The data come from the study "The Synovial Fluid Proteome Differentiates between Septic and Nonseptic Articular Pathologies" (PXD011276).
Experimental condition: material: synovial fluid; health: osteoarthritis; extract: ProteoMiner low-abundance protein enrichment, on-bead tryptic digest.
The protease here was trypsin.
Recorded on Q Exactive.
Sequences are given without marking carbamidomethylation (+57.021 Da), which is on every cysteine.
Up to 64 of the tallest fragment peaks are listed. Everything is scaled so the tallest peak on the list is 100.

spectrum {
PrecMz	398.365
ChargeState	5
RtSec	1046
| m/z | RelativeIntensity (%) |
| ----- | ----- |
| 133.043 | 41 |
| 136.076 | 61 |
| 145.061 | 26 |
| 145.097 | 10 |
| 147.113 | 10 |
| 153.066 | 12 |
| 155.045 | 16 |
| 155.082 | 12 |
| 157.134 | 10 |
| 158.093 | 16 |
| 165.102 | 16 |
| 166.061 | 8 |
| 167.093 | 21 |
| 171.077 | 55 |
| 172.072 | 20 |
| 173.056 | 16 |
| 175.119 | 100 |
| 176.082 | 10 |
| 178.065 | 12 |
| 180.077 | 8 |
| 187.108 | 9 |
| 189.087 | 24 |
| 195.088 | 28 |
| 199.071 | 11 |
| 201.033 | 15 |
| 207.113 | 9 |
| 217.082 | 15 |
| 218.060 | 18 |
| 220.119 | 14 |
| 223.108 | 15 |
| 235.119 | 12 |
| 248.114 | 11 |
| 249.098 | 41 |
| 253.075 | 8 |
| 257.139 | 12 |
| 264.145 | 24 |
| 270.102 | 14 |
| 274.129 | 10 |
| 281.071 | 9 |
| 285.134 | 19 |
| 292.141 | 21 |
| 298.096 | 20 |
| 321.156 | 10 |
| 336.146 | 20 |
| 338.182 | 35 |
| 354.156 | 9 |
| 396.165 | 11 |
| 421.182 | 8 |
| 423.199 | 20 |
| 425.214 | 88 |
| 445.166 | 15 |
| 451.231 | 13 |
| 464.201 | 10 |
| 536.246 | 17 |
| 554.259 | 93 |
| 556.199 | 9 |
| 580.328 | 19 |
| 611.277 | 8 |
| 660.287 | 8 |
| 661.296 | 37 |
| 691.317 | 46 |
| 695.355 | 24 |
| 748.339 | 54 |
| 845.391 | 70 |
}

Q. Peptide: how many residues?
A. The peptide is 16 residues long.

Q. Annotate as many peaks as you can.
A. 175.119 -> y1 | 554.259 -> y4 | 425.214 -> y3 | 845.391 -> y7 | 136.076 -> Imm-Y | 748.339 -> y6 | 691.317 -> y5 | 133.043 -> Imm-C(cam) | 338.182 -> y2 | 195.088 -> internal GH | 145.061 -> internal DG-28 | 189.087 -> a2 | 167.093 -> internal GH-28 | 292.141 -> internal HPG | 298.096 -> internal CH | 423.199 -> y7^2 | 285.134 -> internal HF | 218.060 -> internal GC | 536.246 -> y4-18 | 158.093 -> y1-17 | 173.056 -> internal DG | 445.166 -> internal HFC | 217.082 -> b2 | 270.102 -> internal CH-28 | 257.139 -> internal HF-28 | 235.119 -> internal HP | 155.082 -> internal PG | 199.071 -> b2-18 | 321.156 -> y2-17 | 421.182 -> internal PGHE

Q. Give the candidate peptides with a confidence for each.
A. TDGCQHFCHPGHESYR
Posterior probability: 0.99
Other contenders: none found

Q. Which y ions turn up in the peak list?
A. y1, y2, y3, y4, y5, y6 and y7.

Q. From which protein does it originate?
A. Vitamin K-dependent protein Z (PROZ, F6SR87), residues 133 to 148.